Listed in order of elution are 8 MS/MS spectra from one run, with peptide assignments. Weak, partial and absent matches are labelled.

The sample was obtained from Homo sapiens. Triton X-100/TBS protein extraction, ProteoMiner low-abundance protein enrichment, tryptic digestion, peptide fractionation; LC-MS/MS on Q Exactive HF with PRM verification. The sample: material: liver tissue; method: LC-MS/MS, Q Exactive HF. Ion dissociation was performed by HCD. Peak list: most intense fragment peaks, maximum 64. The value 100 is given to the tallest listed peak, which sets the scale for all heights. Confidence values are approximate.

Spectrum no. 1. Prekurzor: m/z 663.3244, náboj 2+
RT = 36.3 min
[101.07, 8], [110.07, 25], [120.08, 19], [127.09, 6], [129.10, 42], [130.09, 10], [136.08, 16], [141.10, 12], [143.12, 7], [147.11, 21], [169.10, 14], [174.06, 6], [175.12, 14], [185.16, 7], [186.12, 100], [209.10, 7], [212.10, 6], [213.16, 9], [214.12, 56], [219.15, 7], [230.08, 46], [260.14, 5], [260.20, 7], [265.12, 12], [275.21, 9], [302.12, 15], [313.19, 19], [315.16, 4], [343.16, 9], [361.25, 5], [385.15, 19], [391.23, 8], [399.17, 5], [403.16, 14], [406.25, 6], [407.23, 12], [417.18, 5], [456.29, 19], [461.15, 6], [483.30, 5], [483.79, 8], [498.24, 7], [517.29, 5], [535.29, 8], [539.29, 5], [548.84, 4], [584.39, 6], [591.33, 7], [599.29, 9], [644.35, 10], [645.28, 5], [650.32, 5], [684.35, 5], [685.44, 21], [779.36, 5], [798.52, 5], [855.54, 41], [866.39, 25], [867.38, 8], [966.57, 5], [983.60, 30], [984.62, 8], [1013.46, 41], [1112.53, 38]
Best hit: NVVFSEDEMKK - 0.99
Calculated mass: 1324.6333 Da | Backbone bonds with an ion: 9 of 10 | Neutral mass: 1324.634 Da
Interpreted peaks: F immonium (120.08), y(1)-H2O (129.10), y(1)-NH3 (130.09), y(1) (147.11), a(2) (186.12), b(2) (214.12), internal MK (260.14), y(2) (275.21), b(3) (313.19), y(3) (406.25), internal SEDE (461.15), y(4)-H2O (517.29), y(4) (535.29), y(5) (650.32), y(6) (779.36), y(7) (866.39), y(8) (1013.46), y(9) (1112.53)

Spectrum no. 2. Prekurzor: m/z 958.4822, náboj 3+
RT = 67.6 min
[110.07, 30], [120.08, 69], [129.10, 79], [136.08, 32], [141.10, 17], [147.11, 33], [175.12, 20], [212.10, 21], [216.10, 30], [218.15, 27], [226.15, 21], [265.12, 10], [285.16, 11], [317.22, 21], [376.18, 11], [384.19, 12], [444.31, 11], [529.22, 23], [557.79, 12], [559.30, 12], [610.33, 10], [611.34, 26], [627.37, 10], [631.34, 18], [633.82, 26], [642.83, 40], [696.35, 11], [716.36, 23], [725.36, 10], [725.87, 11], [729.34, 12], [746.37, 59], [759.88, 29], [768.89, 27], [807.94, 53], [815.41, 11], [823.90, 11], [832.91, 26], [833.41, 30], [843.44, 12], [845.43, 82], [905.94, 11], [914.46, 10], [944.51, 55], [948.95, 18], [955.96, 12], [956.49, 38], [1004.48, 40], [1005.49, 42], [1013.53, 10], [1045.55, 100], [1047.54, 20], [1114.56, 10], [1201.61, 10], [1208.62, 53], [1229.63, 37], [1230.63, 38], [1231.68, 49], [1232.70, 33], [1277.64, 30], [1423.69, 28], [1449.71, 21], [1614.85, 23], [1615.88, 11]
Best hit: (carb)-GKPIHHFVGVSTFSQYTVVDENAVAK - 0.90
Calculated mass: 2872.4508 Da | Backbone bonds with an ion: 10 of 25 | Neutral mass: 2872.425 Da
Interpreted peaks: H immonium (110.07), F immonium (120.08), y(1)-H2O (129.10), Y immonium (136.08), y(1) (147.11), b(2)-NH3 (212.10), internal SQ (216.10), y(2) (218.15), internal KP (226.15), internal YT (265.12), internal NAV (285.16), y(3) (317.22), b(5)-NH3 (559.30), y(6) (631.34), b(6)-NH3 (696.35), y(7)-NH3 (729.34), y(7) (746.37), b(15)²⁺ (833.41), b(7)-NH3 (843.44), y(8) (845.43), y(9) (944.51), y(18)-H2O²⁺ (948.95), b(17)-H2O²⁺ (956.49), y(10) (1045.55), y(11) (1208.62), y(13) (1423.69)

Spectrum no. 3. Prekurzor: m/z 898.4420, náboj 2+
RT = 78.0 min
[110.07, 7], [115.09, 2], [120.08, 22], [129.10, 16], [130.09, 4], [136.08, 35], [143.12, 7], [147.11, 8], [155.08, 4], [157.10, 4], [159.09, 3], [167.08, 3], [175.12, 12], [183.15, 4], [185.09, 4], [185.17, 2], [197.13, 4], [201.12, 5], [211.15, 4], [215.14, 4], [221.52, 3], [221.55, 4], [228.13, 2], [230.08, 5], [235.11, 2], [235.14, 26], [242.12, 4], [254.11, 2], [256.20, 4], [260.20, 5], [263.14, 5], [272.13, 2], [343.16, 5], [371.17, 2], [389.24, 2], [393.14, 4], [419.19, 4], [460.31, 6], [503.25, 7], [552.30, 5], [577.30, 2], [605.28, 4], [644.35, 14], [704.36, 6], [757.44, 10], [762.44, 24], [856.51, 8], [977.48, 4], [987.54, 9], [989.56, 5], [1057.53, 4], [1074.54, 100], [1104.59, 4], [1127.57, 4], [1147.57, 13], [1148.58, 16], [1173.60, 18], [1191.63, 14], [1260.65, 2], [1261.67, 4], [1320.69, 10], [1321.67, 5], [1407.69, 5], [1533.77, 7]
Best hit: FGPSSFVPSWGATATGAR - 0.90
Calculated mass: 1794.8689 Da | Backbone bonds with an ion: 7 of 17 | Neutral mass: 1794.869 Da
Interpreted peaks: F immonium (120.08), W immonium (159.09), y(1) (175.12), internal GPS (242.12), internal PSS-H2O (254.11), internal PSS (272.13), b(4)-H2O (371.17), internal PSSF (419.19), b(6)-H2O (605.28), y(8) (704.36), y(10) (977.48), y(11) (1074.54), y(12) (1173.60), y(13) (1320.69), y(14) (1407.69)
Probable co-eluting peptide: YVDGGISDNLPLYELK (2+), giving y(1) (147.11), y(2) (260.20), b(2) (263.14), y(3) (389.24), y(4) (552.30), y(6) (762.44), y(9) (1104.59), y(10) (1191.63)

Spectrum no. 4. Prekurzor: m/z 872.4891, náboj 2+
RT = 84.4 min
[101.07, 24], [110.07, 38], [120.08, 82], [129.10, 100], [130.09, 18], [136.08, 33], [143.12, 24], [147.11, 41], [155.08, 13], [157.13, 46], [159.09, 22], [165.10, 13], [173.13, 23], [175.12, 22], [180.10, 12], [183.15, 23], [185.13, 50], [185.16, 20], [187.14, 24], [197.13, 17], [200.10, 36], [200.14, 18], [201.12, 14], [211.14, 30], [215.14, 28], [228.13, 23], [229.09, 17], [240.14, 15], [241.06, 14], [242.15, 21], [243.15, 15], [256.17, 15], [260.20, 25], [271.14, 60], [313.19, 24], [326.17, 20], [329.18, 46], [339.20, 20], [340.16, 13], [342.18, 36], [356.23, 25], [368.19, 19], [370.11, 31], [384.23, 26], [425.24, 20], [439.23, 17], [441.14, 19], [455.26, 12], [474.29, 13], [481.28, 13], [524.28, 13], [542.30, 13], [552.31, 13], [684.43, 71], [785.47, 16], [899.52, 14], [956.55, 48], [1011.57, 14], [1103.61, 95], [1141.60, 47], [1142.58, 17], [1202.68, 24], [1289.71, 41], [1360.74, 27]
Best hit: AIAGAASVFGNTPLDVIK - 0.99
Calculated mass: 1742.9567 Da | Backbone bonds with an ion: 14 of 17 | Neutral mass: 1742.964 Da
Interpreted peaks: F immonium (120.08), y(1)-H2O (129.10), y(1)-NH3 (130.09), y(1) (147.11), a(2) (157.13), internal PL-CO (183.15), b(2) (185.13), internal AGA (200.10), internal PL (211.14), internal IAG (242.15), b(3) (256.17), y(2) (260.20), internal AGAA (271.14), b(4) (313.19), internal PLD (326.17), internal AASV (329.18), a(5) (356.23), b(5) (384.23), internal PLDV (425.24), b(6) (455.26), y(4) (474.29), b(7)-H2O (524.28), b(7) (542.30), y(10)²⁺ (552.31), y(6) (684.43), y(7) (785.47), y(8) (899.52), y(9) (956.55), y(10) (1103.61), y(11) (1202.68), y(12) (1289.71), y(13) (1360.74)

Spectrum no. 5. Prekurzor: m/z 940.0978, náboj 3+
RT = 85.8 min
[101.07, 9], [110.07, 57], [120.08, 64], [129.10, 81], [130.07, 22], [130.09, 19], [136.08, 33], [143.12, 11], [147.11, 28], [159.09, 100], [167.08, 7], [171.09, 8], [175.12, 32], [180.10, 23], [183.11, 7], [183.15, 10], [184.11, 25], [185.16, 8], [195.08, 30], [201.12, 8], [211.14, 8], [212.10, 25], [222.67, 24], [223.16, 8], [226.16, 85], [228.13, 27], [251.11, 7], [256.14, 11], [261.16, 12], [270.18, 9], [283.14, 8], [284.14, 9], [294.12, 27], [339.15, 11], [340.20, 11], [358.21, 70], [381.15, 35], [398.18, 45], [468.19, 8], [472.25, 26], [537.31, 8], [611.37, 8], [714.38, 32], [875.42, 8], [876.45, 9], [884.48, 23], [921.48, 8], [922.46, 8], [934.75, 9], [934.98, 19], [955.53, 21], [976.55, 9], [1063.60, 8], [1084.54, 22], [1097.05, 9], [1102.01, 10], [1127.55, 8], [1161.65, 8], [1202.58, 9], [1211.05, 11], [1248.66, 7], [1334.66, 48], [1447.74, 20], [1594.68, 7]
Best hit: NPWSMDENLM(ox)HISYEAGILENPKN - 0.60; alternatively NPWSM(ox)DENLMHISYEAGILENPKN - 0.25
Positional isomers that this scan does not fully resolve.
Neutral mass: 2817.272 Da
Interpreted peaks for the leading candidate: H immonium (110.07), Y immonium (136.08), W immonium (159.09), y(3)-NH3²⁺ (171.09), internal IS-H2O (183.11), a(2) (184.11), b(2)-NH3 (195.08), internal IS (201.12), b(2) (212.10), internal PK (226.16), internal NL (228.13), internal PW-CO (256.14), y(2) (261.16), internal PW (284.14), y(3)-H2O (340.20), y(3) (358.21), b(3)-NH3 (381.15), b(3) (398.18), b(4)-NH3 (468.19), y(4) (472.25), y(6) (714.38), y(8) (884.48), y(9) (955.53), y(19)²⁺ (1102.01), y(21)²⁺ (1211.05), y(12) (1334.66), y(13) (1447.74)

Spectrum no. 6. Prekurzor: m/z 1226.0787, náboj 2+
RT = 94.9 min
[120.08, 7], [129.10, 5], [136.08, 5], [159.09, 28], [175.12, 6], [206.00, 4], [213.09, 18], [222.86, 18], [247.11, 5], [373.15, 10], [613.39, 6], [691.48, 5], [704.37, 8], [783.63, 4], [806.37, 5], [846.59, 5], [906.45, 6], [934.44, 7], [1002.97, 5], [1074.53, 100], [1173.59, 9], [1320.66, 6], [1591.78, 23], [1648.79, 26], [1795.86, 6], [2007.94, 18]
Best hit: ADWAPDFGPSSFVPSWGATATGAR - 0.90
Calculated mass: 2450.1291 Da | Backbone bonds with an ion: 10 of 23 | Neutral mass: 2450.143 Da
Interpreted peaks: F immonium (120.08), W immonium (159.09), y(1) (175.12), internal PD (213.09), b(3) (373.15), y(8) (704.37), y(11) (1074.53), y(12) (1173.59), y(13) (1320.66), y(16) (1591.78), y(17) (1648.79), y(18) (1795.86), y(20) (2007.94)

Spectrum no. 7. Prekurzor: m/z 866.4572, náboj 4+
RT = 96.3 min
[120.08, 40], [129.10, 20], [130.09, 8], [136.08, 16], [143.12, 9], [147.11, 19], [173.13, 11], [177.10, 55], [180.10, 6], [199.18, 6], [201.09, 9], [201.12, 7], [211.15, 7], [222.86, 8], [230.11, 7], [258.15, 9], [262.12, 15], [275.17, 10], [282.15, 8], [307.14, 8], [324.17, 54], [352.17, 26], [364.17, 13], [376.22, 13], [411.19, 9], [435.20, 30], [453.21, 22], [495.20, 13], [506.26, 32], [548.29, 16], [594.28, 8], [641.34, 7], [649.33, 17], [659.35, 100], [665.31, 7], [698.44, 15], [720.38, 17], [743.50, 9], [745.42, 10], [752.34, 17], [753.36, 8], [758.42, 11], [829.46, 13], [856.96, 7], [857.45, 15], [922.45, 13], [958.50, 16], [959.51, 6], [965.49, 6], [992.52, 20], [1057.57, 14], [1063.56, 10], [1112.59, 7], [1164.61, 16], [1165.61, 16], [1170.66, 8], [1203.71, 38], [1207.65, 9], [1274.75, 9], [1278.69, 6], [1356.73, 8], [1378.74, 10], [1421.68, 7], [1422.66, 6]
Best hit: (carb)-VVLTPEVNMHIKEEKFFTLTAYAVPWTQK - 0.90
Calculated mass: 3461.8057 Da | Backbone bonds with an ion: 10 of 28 | Neutral mass: 3461.800 Da
Interpreted peaks: F immonium (120.08), y(1)-H2O (129.10), y(1)-NH3 (130.09), Y immonium (136.08), y(1) (147.11), y(3)-NH3²⁺ (180.10), y(2)-NH3 (258.15), y(2) (275.17), y(3) (376.22), y(5)-H2O (641.34), y(5) (659.35), y(6) (758.42), y(7) (829.46), y(8) (992.52), y(9) (1063.56), y(10) (1164.61), y(10) M+1 (1165.61), y(12) (1378.74)

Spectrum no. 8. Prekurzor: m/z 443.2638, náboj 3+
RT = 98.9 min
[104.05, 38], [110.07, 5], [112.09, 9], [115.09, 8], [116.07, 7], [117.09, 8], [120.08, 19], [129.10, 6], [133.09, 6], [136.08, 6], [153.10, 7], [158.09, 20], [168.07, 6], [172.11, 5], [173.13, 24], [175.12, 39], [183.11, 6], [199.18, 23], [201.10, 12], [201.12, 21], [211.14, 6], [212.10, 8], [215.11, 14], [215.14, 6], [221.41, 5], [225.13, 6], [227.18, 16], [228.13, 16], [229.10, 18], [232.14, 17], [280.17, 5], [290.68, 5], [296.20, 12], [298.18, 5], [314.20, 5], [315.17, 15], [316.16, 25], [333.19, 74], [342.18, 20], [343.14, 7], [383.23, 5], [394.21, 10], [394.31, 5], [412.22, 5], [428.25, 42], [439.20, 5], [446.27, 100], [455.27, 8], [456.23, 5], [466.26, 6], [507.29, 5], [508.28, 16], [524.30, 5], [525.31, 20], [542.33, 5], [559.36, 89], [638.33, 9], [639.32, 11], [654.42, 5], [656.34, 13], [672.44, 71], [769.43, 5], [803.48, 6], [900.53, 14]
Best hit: LSINPMLLLTGR - 0.99
Calculated mass: 1326.7693 Da | Backbone bonds with an ion: 10 of 11 | Neutral mass: 1326.770 Da
Interpreted peaks: M immonium (104.05), R-NH3 immonium (112.09), y(1)-NH3 (158.09), a(2) (173.13), y(1) (175.12), b(2)-H2O (183.11), internal LL-CO (199.18), internal PM-CO (201.10), b(2) (201.12), internal NP (212.10), y(2)-NH3 (215.11), internal LT (215.14), internal LL (227.18), internal IN (228.13), internal PM (229.10), y(2) (232.14), b(3)-H2O (296.20), b(3) (314.20), internal SIN (315.17), y(3)-NH3 (316.16), y(3) (333.19), internal PML (342.18), internal SINP (412.22), b(4) (428.25), y(4) (446.27), internal PMLL (455.27), internal INPM (456.23), b(5)-H2O (507.29), b(5) (525.31), y(5)-NH3 (542.33), y(5) (559.36), b(6)-H2O (638.33), b(6)-NH3 (639.32), y(6)-H2O (654.42), y(6) (672.44), b(7) (769.43), y(7) (803.48), y(8) (900.53)